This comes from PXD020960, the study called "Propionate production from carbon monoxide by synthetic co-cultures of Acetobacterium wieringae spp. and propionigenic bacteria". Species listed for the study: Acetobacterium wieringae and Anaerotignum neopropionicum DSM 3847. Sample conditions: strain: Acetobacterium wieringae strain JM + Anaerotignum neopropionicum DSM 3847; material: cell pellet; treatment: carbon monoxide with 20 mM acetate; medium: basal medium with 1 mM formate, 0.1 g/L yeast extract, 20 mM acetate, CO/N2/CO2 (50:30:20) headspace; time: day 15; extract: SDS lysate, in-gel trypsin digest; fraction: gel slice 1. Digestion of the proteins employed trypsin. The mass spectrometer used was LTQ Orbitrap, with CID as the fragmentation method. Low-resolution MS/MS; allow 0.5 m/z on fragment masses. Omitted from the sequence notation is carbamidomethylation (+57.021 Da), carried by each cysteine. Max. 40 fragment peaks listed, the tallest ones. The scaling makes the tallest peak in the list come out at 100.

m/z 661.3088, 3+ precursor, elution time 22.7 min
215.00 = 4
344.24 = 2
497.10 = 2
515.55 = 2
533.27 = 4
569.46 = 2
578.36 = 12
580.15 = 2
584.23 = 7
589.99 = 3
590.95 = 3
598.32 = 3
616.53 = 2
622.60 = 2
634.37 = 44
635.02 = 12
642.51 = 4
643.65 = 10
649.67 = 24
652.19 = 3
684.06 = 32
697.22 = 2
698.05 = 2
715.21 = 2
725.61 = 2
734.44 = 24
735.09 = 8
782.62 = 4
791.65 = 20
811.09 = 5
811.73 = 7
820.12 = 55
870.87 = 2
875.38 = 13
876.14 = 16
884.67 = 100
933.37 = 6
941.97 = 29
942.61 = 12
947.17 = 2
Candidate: VDEGNTVSDYEAEEIRR
Assignment confidence: 0.99
Other contenders: n/a
PTMs: none | Calculated monoisotopic mass: 1980.9025 Da | Cleavages seen: 9 of 16 | Taxon: Anaerotignum neopropionicum
Assignments: 533.27 [y8++]; 590.95 [y9++]; 634.37 [y10++]; 684.06 [y11++]; 734.44 [y12++]; 791.65 [y13++]; 820.12 [y14++]; 884.67 [y15++]; 941.97 [y16++]; 215.00 [b2]; 344.24 [b3]; 811.09 [y14-H2O++]; 875.38 [y15-H2O++]; 497.10 [b5-H2O]; 598.32 [b6-H2O]; 697.22 [b7-H2O]